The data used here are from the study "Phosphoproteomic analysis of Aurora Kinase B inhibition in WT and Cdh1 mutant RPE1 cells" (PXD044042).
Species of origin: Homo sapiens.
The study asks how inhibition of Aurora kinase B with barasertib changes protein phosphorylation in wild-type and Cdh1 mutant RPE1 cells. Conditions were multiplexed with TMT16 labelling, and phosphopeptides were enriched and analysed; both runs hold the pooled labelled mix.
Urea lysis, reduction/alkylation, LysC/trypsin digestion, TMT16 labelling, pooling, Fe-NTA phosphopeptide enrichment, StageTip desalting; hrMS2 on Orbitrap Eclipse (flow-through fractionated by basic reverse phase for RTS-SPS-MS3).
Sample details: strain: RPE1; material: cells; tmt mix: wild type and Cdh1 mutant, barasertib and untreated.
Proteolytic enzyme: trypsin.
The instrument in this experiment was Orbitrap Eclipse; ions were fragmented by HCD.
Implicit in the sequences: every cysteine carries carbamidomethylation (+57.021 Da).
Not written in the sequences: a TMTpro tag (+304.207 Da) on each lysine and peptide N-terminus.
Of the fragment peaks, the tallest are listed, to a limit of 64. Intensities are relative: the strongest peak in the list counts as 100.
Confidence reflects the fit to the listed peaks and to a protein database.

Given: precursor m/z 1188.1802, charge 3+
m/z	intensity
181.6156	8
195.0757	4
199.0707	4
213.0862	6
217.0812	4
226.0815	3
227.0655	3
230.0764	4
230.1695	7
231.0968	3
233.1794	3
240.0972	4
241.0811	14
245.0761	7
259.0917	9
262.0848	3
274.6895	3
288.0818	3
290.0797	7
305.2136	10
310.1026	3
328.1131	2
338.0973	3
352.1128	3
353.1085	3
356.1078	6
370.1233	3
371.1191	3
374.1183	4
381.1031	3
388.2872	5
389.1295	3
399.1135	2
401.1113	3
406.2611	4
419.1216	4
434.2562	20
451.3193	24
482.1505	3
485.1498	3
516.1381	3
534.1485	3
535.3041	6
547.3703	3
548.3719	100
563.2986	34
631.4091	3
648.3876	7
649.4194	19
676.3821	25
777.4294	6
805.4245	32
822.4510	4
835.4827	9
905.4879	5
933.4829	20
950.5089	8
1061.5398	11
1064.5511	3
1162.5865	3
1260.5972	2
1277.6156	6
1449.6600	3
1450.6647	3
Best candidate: EELEQQTDGDCEEDEEEENDGETPK
ID confidence: 99%
Calculated mass: 3561.5194 Da; Error: -0.2 ppm; Explained intensity: 86%; Species: Homo sapiens; Order not fixed by the main ion series: G9-D10, C11-E18, G21-E22
Ion assignments: y2 548.3719; b2 563.2986; b4 805.4245; b3 676.3821; y1 451.3193; b5 933.4829; b1 434.2562; y3 649.4194; int. EE-H2O 241.0811; b6 1061.5398; tag ion 305.2136; y5 835.4827; int. EE 259.0917; y6 950.5089; a3 648.3876; int. CE 290.0797; int. ED 245.0761; a4 777.4294; a2 535.3041; int. EED-H2O 356.1078; b8 1277.6156; int. ET-H2O 213.0862; a5 905.4879; a1 406.2611; int. TD-H2O 199.0707; int. ND 230.0764; int. CEE 419.1216; int. EED 374.1183; int. TD 217.0812; int. ET 231.0968; y2²⁺ 274.6895; b10 13C 1450.6647; int. DCEE 534.1485; b7 1162.5865; int. ED-H2O 227.0655; y7 1064.5511; int. CE-CO 262.0848; b10 1449.6600; y3-H2O 631.4091; int. DGD 288.0818; int. CEE-H2O 401.1113; int. TDGD 389.1295; b8-NH3 1260.5972